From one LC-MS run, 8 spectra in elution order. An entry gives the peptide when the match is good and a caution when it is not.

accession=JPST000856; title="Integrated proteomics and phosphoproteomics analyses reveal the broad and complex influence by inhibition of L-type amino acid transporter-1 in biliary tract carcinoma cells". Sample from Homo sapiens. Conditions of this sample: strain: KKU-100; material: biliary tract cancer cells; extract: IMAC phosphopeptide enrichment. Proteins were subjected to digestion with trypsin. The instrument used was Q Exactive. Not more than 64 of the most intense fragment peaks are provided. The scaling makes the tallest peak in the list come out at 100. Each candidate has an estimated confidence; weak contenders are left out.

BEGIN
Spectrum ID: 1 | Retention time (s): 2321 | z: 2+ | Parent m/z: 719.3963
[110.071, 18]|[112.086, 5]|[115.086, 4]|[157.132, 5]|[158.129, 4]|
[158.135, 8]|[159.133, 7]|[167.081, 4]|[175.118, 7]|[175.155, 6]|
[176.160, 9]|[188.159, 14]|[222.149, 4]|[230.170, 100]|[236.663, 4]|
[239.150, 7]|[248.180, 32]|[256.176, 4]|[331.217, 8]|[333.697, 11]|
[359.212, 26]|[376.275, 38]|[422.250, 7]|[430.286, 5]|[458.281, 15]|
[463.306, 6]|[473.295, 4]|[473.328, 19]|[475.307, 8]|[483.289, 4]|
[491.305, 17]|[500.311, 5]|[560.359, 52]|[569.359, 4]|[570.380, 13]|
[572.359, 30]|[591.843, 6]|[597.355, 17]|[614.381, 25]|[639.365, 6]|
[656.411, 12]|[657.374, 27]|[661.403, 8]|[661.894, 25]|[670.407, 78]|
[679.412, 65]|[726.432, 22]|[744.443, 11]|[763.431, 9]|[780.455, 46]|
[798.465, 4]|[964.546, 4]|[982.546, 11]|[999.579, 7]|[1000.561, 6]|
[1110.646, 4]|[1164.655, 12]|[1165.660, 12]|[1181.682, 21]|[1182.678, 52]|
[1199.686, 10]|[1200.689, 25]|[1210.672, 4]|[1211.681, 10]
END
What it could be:
- [+229.1629]-EVRPS[+79.9663]PSK[+229.1629] [0.99]
Modifications: a TMT 6/10/11-plex tag on the N-terminus, phosphorylation on S5 and a TMT 6/10/11-plex tag on K8
Error: -1.0 ppm
Bonds covered: 6 of 7
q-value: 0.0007
Protein: Protein Jumonji (JARID2, Q92833)
Protein positions: 327-334
Peaks accounted for: 230.170 is whole tag; 670.407 is prec-H3PO4^2+; 560.359 is y3; 780.455 is b5-H3PO4; 376.275 is y1; 359.212 is b1; 614.381 is b3; 726.432 is y5-H3PO4; 597.355 is b3-NH3; 491.305 is y7-H3PO4^2+; 458.281 is b2; 331.217 is a1; 463.306 is y2; 112.086 is imm. R-NH3; 430.286 is a2; 964.546 is b7-H3PO4

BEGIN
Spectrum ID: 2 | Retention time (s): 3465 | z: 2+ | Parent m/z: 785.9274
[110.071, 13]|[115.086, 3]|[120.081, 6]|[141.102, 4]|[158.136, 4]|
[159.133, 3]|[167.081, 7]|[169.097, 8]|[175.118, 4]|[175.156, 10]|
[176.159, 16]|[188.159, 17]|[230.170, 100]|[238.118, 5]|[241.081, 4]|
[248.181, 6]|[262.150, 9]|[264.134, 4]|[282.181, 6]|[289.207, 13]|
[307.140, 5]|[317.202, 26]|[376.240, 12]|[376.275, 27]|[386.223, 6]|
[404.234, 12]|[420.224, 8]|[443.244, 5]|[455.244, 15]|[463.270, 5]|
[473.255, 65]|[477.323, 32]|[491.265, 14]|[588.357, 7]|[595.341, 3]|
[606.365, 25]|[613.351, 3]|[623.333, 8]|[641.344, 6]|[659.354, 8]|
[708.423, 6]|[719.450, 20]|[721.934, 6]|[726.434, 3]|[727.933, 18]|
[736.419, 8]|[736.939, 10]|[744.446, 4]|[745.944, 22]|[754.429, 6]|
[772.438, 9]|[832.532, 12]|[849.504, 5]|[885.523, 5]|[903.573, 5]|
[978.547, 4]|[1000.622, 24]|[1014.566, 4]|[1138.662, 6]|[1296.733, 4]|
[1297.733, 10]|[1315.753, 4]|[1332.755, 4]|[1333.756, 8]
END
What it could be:
- [+229.1629]-SSS[+79.9663]PALIETK[+229.1629] [0.98]
Modifications: a TMT 6/10/11-plex tag on the N-terminus, phosphorylation on S3 and a TMT 6/10/11-plex tag on K10
Error: -1.2 ppm
Bonds covered: 9 of 9
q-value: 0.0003
Protein: Adenylate cyclase type 3 (ADCY3, O60266)
Protein positions: 523-532
Peaks accounted for: 230.170 is whole tag; 473.255 is b3-H3PO4; 477.323 is y2; 376.275 is y1; 317.202 is b1; 606.365 is y3; 1000.622 is y7; 719.450 is y4; 289.207 is a1; 404.234 is b2; 376.240 is a2; 832.532 is y5; 736.939 is prec-H3PO4^2+; 169.097 is internal PA; 588.357 is y3-H2O; 282.181 is internal PAL; 641.344 is b5-H3PO4; 386.223 is b2-H2O; 754.429 is b6-H3PO4; 903.573 is y6; 141.102 is internal PA-CO

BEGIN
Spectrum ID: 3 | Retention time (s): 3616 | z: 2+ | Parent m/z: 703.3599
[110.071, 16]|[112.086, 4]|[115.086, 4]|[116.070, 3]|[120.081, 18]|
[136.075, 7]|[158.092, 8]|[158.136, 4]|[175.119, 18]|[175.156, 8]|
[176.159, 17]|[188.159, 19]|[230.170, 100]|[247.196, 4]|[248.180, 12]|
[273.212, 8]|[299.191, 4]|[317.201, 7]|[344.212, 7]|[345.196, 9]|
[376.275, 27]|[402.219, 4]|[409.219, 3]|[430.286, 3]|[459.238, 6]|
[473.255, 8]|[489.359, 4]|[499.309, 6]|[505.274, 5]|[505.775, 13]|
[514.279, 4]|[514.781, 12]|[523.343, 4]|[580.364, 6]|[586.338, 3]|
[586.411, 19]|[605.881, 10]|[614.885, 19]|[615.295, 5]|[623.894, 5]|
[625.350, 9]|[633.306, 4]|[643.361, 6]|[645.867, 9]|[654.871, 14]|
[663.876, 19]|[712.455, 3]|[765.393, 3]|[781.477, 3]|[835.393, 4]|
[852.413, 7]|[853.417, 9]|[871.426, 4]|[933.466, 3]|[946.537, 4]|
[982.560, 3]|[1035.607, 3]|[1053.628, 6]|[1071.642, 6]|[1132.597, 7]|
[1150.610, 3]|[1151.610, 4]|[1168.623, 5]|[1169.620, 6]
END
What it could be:
- [+229.1629]-DGGS[+79.9663]SLGFK[+229.1629] [0.45]
- [+229.1629]-DGGSS[+79.9663]LGFK[+229.1629] [0.45]
Too few site-determining ions to place the modification firmly.
Protein: Insulin receptor (INSR, P06213)
Protein positions: 1344-1352
Peaks accounted for (best match): 230.170 is whole tag; 376.275 is y1; 120.081 is imm. F; 345.196 is b1; 317.201 is a1; 459.238 is b3; 580.364 is y3; 615.295 is b5-H3PO4; 402.219 is b2; 523.343 is y2

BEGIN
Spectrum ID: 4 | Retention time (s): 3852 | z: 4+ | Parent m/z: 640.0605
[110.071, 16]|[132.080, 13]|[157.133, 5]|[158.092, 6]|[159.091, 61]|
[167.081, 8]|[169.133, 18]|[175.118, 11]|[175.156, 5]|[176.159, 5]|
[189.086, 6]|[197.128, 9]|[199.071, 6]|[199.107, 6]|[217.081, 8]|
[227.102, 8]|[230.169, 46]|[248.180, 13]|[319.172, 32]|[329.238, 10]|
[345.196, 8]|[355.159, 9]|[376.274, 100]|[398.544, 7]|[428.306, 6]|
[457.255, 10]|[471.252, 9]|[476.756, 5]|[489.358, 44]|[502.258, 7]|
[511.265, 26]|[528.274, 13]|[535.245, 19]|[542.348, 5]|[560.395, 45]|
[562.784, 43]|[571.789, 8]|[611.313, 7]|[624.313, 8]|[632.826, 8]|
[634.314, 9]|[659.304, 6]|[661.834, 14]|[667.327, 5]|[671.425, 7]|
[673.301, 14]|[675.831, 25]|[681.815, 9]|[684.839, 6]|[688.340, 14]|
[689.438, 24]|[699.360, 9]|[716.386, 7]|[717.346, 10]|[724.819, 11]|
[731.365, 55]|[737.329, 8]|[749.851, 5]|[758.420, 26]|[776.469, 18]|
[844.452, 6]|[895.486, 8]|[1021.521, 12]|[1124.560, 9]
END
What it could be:
- [+229.1629]-DNTRPGANS[+79.9663]PEM[+15.9949]WSEAIK[+229.1629] [0.99]
Modifications: a TMT 6/10/11-plex tag on the N-terminus, phosphorylation on S9, oxidation on M12 and a TMT 6/10/11-plex tag on K18
Error: +1.7 ppm
Bonds covered: 10 of 17
Protein: ATP-dependent RNA helicase DDX1 (DDX1, Q92499)
Protein positions: 473-490
Peaks accounted for: 376.274 is y1; 159.091 is imm. W; 230.169 is whole tag; 560.395 is y3; 489.358 is y2; 562.784 is b9-H3PO4^2+; 675.831 is b11-H3PO4^2+; 689.438 is y4; 776.469 is y5; 528.274 is b8^2+; 724.819 is b11^2+; 699.360 is b4-NH3; 471.252 is b7^2+; 1124.560 is b9-H3PO4; 217.081 is internal SE; 345.196 is b1; 227.102 is internal PE; 611.313 is b10-H3PO4^2+; 716.386 is b4; 671.425 is y4-H2O; 189.086 is internal SE-CO; 199.107 is internal PE-CO; 199.071 is internal SE-H2O

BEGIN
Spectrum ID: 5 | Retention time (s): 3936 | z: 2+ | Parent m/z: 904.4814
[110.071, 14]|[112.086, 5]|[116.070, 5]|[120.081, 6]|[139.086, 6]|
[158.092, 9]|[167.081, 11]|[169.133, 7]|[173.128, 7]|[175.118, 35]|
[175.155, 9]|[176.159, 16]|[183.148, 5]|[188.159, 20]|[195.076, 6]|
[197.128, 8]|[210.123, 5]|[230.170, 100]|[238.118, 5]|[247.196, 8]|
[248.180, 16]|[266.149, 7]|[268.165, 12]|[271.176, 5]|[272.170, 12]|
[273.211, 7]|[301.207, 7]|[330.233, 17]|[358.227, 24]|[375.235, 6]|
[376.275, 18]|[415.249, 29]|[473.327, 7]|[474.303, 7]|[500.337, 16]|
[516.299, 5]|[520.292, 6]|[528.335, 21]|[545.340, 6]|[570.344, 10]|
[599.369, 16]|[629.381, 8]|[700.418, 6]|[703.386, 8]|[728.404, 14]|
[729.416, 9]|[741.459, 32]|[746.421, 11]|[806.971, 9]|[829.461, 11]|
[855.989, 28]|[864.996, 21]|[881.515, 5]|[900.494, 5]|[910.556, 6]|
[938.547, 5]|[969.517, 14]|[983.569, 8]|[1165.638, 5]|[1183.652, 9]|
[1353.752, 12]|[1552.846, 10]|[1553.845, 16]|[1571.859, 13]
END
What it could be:
- [+229.1629]-QGLAETAS[+79.9663]PVAVSLR [0.99]
Modifications: a TMT 6/10/11-plex tag on the N-terminus and phosphorylation on S8
Error: +2.1 ppm
Bonds covered: 12 of 14
Protein: Pericentriolar material 1 protein (PCM1, Q15154)
Protein positions: 854-868
Peaks accounted for: 230.170 is whole tag; 175.118 is y1; 741.459 is y7; 415.249 is b2; 358.227 is b1; 528.335 is b3; 330.233 is a1; 599.369 is b4; 500.337 is a3; 969.517 is b8-H3PO4; 728.404 is b5; 268.165 is internal PVA; 829.461 is b6; 158.092 is y1-NH3; 474.303 is y4; 700.418 is a5; 375.235 is y3; 545.340 is y5; 900.494 is b7; 881.515 is y9-H3PO4; 112.086 is imm. R-NH3; 1165.638 is b10-H3PO4; 271.176 is y2-NH3

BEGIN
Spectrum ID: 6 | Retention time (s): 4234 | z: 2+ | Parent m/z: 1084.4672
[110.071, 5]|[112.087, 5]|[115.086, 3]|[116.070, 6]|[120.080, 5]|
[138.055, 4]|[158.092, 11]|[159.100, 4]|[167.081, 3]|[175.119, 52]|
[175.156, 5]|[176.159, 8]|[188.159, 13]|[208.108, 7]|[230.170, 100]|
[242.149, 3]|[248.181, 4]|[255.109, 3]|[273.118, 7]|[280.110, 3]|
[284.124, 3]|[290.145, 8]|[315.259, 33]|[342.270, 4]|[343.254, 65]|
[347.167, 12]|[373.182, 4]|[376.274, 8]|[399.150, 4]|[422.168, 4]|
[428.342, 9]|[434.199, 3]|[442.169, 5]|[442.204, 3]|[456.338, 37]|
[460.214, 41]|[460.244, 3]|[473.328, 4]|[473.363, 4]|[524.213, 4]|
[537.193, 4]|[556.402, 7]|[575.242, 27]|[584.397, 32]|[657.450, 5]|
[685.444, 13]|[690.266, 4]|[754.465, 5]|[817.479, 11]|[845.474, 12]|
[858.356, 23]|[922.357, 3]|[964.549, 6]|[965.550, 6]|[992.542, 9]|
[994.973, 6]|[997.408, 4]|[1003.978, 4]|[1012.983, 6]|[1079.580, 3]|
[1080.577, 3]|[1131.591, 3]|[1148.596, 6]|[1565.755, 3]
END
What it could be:
- [+229.1629]-LLQTC[+57.0215]FSS[+79.9663]PADDSM[+15.9949]DR [0.95]
Modifications: a TMT 6/10/11-plex tag on the N-terminus, carbamidomethylation on C5, phosphorylation on S8 and oxidation on M14
Error: +1.5 ppm
Bonds covered: 11 of 15
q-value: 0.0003
Protein: Hsp70-binding protein 1 (HSPBP1, Q9NZL4)
Protein positions: 344-359
Peaks accounted for: 230.170 is whole tag; 343.254 is b1; 175.119 is y1; 460.214 is y4-CH4SO; 456.338 is b2; 315.259 is a1; 584.397 is b3; 575.242 is y5-CH4SO; 858.356 is y8-CH4SO; 685.444 is b4; 845.474 is b5; 817.479 is a5; 158.092 is y1-NH3; 992.542 is b6; 428.342 is a2; 290.145 is y2; 556.402 is a3; 273.118 is y2-NH3; 965.550 is a6 M+1; 964.549 is a6; 1148.596 is b8-H3PO4; 657.450 is a4; 112.087 is imm. R-NH3; 120.080 is imm. F; 399.150 is internal PADD; 524.213 is y4; 690.266 is y6-CH4SO; 373.182 is y3-CH4SO; 1080.577 is b7 M+1; 284.124 is internal PAD; 242.149 is internal LQ; 922.357 is y8; 1079.580 is b7

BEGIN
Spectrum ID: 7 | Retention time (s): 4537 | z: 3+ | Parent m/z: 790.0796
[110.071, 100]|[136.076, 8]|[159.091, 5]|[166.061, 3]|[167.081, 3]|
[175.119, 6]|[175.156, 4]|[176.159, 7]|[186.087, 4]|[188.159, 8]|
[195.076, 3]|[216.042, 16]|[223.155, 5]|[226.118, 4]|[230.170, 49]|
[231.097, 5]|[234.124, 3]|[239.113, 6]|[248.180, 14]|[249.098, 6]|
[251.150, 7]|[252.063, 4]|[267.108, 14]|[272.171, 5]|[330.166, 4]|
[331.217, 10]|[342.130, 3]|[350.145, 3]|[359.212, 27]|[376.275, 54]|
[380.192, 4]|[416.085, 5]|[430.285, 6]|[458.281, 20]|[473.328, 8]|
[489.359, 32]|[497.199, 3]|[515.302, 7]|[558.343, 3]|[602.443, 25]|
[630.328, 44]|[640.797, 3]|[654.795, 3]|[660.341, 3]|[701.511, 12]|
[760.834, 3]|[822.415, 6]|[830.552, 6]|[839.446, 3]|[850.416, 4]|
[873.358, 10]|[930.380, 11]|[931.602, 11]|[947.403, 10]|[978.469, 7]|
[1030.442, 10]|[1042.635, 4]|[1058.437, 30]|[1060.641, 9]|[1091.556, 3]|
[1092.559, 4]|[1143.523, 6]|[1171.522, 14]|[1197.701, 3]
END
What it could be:
- [+229.1629]-EVGDY[+79.9663]GQLHETEVLLK[+229.1629] [0.99]
Modifications: a TMT 6/10/11-plex tag on the N-terminus, phosphorylation on Y5 and a TMT 6/10/11-plex tag on K16
Error: +1.7 ppm
Bonds covered: 15 of 15
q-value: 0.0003
Protein: Tyrosine-protein kinase JAK2 (JAK2, O60674)
Protein positions: 566-581
Peaks accounted for: 110.071 is imm. H; 376.275 is y1; 230.170 is whole tag; 630.328 is b4; 489.359 is y2; 1058.437 is b7; 359.212 is b1; 602.443 is y3; 458.281 is b2; 216.042 is imm. Y(ph); 267.108 is internal HE; 1171.522 is b8; 701.511 is y4; 930.380 is b6; 931.602 is y6; 1030.442 is a7; 873.358 is b5; 331.217 is a1; 1060.641 is y7; 136.076 is imm. Y; 251.150 is internal LH; 515.302 is b3; 1143.523 is a8; 249.098 is internal HE-H2O; 239.113 is internal HE-CO; 430.285 is a2; 830.552 is y5; 231.097 is internal ET; 416.085 is internal GDY[+79.9663]; 223.155 is internal LH-CO; 330.166 is internal TEV; 1042.635 is y7-H2O; 380.192 is internal LHE; 186.087 is internal GQ; 760.834 is b11-H2O^2+; 654.795 is b9^2+; 497.199 is internal HETE; 1197.701 is y8

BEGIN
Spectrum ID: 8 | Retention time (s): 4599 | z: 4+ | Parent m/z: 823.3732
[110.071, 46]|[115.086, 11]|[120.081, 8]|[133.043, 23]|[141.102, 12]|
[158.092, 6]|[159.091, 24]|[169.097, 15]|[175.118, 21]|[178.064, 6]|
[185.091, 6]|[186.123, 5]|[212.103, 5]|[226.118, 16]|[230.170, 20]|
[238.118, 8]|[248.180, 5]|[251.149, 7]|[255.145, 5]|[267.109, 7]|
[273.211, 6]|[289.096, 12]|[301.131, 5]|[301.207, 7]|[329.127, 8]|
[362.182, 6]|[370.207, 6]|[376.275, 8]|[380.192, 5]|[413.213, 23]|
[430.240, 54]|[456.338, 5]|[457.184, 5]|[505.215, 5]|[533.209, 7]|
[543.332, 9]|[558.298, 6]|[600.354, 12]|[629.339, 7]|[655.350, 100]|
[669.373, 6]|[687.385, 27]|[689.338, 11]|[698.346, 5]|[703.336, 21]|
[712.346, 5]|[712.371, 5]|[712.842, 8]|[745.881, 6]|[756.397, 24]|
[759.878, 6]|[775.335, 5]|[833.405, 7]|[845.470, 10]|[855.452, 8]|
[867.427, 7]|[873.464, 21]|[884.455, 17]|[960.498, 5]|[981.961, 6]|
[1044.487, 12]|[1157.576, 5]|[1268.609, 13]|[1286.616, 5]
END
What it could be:
- [+229.1629]-AELGSWSS[+79.9663]QEHLEWEPAC[+57.0215]QTPQPSAR [0.95]
- [+229.1629]-AELGSWS[+79.9663]SQEHLEWEPAC[+57.0215]QTPQPSAR [0.05]
Too few site-determining ions to place the modification firmly.
Modifications: a TMT 6/10/11-plex tag on the N-terminus, phosphorylation on S8 and carbamidomethylation on C18
Error: -2.0 ppm
Bonds covered: 13 of 25
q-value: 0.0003
Protein: Kinesin-like protein KIFC3 (KIFC3, Q9BVG8)
Protein positions: 777-802
Peaks accounted for (best match): 655.350 is y6; 430.240 is y4; 110.071 is imm. H; 687.385 is b5; 159.091 is imm. W; 756.397 is y7; 413.213 is y4-NH3; 133.043 is imm. C(cam); 175.118 is y1; 873.464 is b6; 230.170 is whole tag; 884.455 is y8; 226.118 is internal PQ; 169.097 is internal PA; 141.102 is internal PA-CO; 289.096 is internal C[+57.0215]Q; 1044.487 is y9; 600.354 is b4; 845.470 is a6; 543.332 is b3; 855.452 is b6-H2O; 329.127 is internal PAC[+57.0215]; 712.842 is b11-H3PO4^2+ M+1; 251.149 is internal HL; 867.427 is y8-NH3; 301.207 is b1; 267.109 is internal EH; 833.405 is b13-H3PO4^2+; 185.091 is internal PS; 669.373 is b5-H2O; 558.298 is y5; 158.092 is y1-NH3; 362.182 is internal EHL-H2O; 273.211 is a1; 380.192 is internal EHL; 712.346 is b11-H3PO4^2+; 960.498 is b7; 1286.616 is b10-H3PO4; 1157.576 is b9-H3PO4; 457.184 is internal PAC[+57.0215]Q